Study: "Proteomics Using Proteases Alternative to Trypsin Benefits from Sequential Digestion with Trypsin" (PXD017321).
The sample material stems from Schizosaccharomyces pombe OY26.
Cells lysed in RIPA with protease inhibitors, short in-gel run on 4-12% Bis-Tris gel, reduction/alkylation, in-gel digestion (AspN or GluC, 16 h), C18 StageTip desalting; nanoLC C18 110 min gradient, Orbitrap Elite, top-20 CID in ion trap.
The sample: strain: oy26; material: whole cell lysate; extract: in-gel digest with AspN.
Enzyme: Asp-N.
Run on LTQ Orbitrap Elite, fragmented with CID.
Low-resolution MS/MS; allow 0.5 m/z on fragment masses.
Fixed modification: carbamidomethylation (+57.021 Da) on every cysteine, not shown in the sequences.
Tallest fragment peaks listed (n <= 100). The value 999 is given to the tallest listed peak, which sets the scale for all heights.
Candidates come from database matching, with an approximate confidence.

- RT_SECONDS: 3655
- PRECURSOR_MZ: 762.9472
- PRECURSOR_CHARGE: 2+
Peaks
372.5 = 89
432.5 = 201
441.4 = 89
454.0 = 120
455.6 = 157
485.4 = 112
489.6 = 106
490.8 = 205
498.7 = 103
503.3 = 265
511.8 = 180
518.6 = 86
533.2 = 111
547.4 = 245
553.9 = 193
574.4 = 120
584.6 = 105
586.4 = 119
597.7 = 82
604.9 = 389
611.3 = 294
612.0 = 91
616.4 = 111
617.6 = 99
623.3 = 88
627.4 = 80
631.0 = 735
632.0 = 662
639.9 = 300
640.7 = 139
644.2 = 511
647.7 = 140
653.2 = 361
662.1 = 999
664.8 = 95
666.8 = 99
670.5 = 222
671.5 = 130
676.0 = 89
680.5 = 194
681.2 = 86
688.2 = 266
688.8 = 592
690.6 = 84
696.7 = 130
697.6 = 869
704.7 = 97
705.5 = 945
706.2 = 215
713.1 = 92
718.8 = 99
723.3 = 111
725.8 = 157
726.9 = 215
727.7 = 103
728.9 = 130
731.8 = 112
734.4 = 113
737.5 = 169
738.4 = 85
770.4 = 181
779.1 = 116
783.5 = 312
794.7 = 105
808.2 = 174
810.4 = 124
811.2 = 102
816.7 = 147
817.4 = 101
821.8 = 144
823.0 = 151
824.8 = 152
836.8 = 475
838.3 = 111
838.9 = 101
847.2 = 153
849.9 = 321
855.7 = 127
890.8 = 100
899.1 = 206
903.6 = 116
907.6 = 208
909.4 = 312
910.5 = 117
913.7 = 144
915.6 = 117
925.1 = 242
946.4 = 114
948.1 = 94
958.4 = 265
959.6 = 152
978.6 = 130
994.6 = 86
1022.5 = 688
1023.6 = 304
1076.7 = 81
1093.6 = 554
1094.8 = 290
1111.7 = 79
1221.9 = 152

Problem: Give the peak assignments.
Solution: 485.4 is y5-H2O or y10^2+, 503.3 is y5, 616.4 is y6, 662.1 is b13^2+, 670.5 is b6 or y7-NH3, 697.6 is b14^2+, 705.5 is y14^2+, 909.4 is b9, 910.5 is b9 13C, 1022.5 is b10, 1023.6 is b10 13C, 1093.6 is b11, 1094.8 is b11 13C

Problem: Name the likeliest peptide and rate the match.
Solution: DGKRVNPAAIAKTAL
Probability correct: 0.99
Other candidates: -